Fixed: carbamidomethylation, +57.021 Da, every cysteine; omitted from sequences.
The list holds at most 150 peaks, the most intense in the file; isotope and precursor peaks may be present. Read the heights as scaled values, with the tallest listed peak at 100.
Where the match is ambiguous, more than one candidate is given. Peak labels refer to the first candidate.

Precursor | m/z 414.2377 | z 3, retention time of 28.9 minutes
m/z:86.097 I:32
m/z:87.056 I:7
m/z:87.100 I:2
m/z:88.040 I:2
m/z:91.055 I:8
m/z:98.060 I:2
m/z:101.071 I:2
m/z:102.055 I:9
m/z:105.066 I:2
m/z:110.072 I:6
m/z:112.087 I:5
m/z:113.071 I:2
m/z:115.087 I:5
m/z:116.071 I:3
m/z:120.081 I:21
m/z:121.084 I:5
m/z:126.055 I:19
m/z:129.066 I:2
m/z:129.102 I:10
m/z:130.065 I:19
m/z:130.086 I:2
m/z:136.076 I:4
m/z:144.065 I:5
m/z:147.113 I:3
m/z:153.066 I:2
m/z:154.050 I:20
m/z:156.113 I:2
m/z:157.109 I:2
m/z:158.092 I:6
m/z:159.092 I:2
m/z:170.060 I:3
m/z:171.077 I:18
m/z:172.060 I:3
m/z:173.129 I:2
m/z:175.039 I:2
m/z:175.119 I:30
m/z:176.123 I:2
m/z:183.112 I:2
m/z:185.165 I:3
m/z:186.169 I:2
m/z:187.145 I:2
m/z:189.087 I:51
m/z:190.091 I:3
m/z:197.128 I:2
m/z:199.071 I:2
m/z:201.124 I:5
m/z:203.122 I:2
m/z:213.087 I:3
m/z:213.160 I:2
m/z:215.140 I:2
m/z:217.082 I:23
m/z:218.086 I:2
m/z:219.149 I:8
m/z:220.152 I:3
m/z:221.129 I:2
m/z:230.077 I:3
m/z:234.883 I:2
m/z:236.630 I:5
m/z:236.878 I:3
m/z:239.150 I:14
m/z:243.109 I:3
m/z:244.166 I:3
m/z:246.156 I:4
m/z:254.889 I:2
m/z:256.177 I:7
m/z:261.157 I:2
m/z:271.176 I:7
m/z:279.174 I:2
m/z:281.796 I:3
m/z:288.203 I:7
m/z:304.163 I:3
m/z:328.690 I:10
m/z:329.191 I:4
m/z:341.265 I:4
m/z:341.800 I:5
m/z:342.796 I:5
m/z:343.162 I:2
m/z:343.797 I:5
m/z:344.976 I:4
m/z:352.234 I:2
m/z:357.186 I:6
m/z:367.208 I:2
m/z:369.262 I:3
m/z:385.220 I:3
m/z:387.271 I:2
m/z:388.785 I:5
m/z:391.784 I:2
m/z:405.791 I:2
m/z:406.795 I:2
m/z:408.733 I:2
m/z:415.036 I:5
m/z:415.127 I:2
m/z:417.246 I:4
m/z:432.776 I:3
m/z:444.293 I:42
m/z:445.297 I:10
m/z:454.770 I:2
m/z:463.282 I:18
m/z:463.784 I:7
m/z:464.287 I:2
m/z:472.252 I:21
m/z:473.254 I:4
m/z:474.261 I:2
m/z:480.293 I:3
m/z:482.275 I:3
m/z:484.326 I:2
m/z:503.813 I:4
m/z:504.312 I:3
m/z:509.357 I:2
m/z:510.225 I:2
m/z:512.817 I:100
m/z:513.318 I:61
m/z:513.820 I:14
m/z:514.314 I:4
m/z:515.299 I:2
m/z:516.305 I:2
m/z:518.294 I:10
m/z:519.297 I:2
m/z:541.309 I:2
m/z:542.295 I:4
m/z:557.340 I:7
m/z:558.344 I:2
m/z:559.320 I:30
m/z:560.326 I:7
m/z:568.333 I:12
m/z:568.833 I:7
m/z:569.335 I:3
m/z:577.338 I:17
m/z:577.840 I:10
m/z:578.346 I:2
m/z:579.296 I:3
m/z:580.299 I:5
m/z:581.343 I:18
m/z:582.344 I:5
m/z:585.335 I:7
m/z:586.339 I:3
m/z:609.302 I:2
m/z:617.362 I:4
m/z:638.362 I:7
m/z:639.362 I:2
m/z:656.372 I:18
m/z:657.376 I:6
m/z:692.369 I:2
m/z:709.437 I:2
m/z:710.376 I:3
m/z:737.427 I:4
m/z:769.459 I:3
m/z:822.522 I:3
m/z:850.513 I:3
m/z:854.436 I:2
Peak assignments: 175.119 [y1], 288.203 [y2], 387.271 [y3], 444.293 [y4], 559.320 [y5], 656.372 [y6], 328.690 [y6++], 769.459 [y7], 463.282 [y8++], 512.817 [y9++], 577.338 [y10++], 217.082 [b2], 472.252 [b4], 236.630 [b4++], 585.335 [b5], 854.436 [b8], 157.109 [y1-H2O], 158.092 [y1-NH3], 271.176 [y2-NH3], 369.262 [y3-H2O], 542.295 [y5-NH3], 454.770 [y8-NH3++], 568.333 [y10-H2O++], 199.071 [b2-H2O], 189.087 [a2], 557.340 [a5], 185.165 [internal VL-CO], 213.087 [internal PN[Deamidated]], 213.160 [internal VL], 256.177 [internal VR], 367.208 [internal EVR-H2O], 385.220 [internal EVR], 482.275 [internal RLPN[Deamidated]], 86.097 [imm L/I], 102.055 [imm E], 112.087 [imm R-NH3], 87.100 [imm L/I 13C], 176.123 [y1 13C], 190.091 [a2 13C], 218.086 [b2 13C], 329.191 [y6++ 13C], 445.297 [y4 13C], 463.784 [y8++ 13C], 464.287 [y8++ 13C2], 473.254 [b4 13C], 474.261 [b4 13C2], 513.318 [y9++ 13C], 513.820 [y9++ 13C2], 558.344 [a5 13C], 560.326 [y5 13C], 568.833 [y10-H2O++ 13C], 569.335 [y10-H2O++ 13C2], 577.840 [y10++ 13C], 578.346 [y10++ 13C2], 586.339 [b5 13C], 657.376 [y6 13C]
Sequence: SEVRLPN[Deamidated]GVLR
Match probability: 0.99
Other candidates: none
Mods: deamidation on N7 | Molecular formula: C53H93N17O17 | Monoisotopic mass: 1239.6935 Da | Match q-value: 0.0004 | Measured neutral mass: 1239.691 Da | Order not shown by the fragments: none

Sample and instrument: The protease used was trypsin. MS2 fragmentation method: HCD.